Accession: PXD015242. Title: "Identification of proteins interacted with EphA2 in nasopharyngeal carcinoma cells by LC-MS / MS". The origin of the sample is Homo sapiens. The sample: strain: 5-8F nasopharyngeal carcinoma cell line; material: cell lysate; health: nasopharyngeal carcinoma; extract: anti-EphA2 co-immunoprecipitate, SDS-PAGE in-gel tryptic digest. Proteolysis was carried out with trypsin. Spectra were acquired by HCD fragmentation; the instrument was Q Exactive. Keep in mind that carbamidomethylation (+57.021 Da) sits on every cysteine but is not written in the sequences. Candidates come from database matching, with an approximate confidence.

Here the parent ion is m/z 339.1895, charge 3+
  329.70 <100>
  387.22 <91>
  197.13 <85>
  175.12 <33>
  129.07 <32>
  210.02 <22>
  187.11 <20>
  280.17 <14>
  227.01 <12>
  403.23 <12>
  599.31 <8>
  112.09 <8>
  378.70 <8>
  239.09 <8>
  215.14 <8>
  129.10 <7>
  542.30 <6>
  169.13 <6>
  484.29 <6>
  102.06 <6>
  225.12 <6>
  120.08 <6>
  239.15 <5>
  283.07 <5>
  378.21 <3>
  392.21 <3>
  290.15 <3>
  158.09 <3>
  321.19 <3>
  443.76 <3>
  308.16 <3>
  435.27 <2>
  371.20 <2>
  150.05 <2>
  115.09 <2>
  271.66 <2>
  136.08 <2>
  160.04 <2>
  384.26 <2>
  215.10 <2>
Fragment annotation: y5++ (329.70), y6++ (387.22), y1 (175.12), internal-DV-CO (187.11), y4++ (280.17), y3 (403.23), imm. R-NH3 (112.09), y6-NH3++ (378.70), a2 (215.14), y4-NH3 (542.30), internal-IDVR (484.29), a1 (102.06), b2-H2O (225.12), y6-H2O++ (378.21), y2 (290.15), y1-NH3 (158.09), y5-NH3++ (321.19), y7++ (443.76), internal-DVR (371.20), y4-NH3++ (271.66), internal-DV (215.10)
Ranked matches:
1. EIDVRIDR, weak
2. EIDVRLDR, weak
Observed mass: 1014.547 Da